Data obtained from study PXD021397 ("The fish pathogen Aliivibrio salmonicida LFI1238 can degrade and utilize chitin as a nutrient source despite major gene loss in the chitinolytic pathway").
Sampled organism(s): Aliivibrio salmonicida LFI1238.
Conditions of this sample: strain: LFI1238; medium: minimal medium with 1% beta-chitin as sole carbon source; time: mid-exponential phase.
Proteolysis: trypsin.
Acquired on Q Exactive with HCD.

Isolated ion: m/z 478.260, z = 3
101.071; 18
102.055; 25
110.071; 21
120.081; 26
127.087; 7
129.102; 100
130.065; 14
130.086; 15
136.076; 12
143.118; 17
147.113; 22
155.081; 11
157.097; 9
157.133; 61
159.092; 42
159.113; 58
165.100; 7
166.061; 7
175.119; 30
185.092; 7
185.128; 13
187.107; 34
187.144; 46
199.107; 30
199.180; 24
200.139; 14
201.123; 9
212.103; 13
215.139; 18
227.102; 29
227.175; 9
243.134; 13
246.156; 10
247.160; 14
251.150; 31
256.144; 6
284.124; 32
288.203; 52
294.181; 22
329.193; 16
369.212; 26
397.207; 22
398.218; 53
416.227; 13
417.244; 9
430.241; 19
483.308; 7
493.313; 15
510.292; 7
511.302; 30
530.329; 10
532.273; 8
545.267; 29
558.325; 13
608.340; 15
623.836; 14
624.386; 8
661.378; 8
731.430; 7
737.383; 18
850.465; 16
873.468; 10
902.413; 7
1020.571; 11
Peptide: VSPEGIIEDAKFK - confident, 99%
Monoisotopic mass: 1431.7609 Da
Share of listed intensity explained: 36%
Source protein: Iron-sulfur cluster assembly scaffold protein IscU (VSAL_I0718, B6EGX6)
Neutral mass: 1431.758 Da
Order not fixed by the main ion series: V1-S2, P3-E4, G5-I6, A10-K11
Fragment ions: {"imm(E)": 102.055, "imm(F)": 120.081, "y1-H2O": 129.102, "y1-NH3": 130.086, "y1": 147.113, "a2": 159.113, "b2": 187.107, "y4(2+)": 247.160, "int(PEG)": 284.124, "y2": 294.181, "int(PEGI)": 397.207, "y11(3+)": 416.227, "y4": 493.313, "int(PEGII)": 510.292, "y5": 608.340, "y11(2+)": 623.836, "y6": 737.383, "y7": 850.465, "y9": 1020.571}